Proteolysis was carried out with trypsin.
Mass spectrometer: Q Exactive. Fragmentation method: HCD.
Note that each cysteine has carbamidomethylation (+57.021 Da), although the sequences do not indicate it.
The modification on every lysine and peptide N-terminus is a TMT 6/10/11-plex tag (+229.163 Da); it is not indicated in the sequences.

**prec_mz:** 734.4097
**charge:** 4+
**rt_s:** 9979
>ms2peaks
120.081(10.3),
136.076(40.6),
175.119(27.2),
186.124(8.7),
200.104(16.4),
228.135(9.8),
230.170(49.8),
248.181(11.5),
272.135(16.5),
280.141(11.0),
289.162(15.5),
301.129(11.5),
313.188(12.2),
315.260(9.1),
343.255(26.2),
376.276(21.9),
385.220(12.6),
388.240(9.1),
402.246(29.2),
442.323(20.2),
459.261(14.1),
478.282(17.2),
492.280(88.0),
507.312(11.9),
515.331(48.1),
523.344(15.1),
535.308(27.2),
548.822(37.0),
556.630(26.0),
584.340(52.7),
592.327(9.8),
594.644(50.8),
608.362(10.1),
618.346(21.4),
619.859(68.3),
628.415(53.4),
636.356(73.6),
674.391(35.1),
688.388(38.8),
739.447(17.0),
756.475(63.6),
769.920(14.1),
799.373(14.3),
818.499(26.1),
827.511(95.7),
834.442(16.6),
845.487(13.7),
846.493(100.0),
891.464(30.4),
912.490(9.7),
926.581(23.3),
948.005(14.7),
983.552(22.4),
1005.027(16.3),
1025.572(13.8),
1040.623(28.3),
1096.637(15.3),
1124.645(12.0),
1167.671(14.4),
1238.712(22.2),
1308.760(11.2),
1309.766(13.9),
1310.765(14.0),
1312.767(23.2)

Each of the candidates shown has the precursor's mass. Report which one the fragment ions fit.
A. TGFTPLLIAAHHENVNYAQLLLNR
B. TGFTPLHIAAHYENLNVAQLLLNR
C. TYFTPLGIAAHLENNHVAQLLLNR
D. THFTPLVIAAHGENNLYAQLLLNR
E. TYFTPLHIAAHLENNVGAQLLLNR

The answer is B. The counts of b and y ions that match are 11 for A, 30 for B, 9 for C, 9 for D and 7 for E.

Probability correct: 0.99
Peak annotations: b6 at 846.493, y7 at 827.511, b7^2+ at 492.280, b4 at 636.356, b10^2+ at 619.859, y6 at 756.475, y5 at 628.415, b9^2+ at 584.340, b14^3+ at 594.644, intact tag at 230.170, y4 at 515.331, immonium Y at 136.076, b11^2+ at 688.388, b8^2+ at 548.822, b14^2+ at 891.464, y3 at 402.246, y9 at 1040.623, y1 at 175.119, b3 at 535.308, a6 at 818.499, b13^3+ at 556.630, y8 at 926.581, b7 at 983.552, b10 at 1238.712, b4-H2O at 618.346, y6-NH3 at 739.447, b13^2+ at 834.442, y2-NH3 at 272.135, int AQ at 200.104, b16^2+ at 1005.027, y2 at 289.162, b8 at 1096.637, b15^2+ at 948.005, b9 at 1167.671, b11^3+ at 459.261, b12^2+ at 769.920, y3-NH3 at 385.220, int AQL at 313.188, a3 at 507.312, int HY at 301.129, int AAH at 280.141, immonium F at 120.081, a4 at 608.362, int NL at 228.135, b2 at 388.240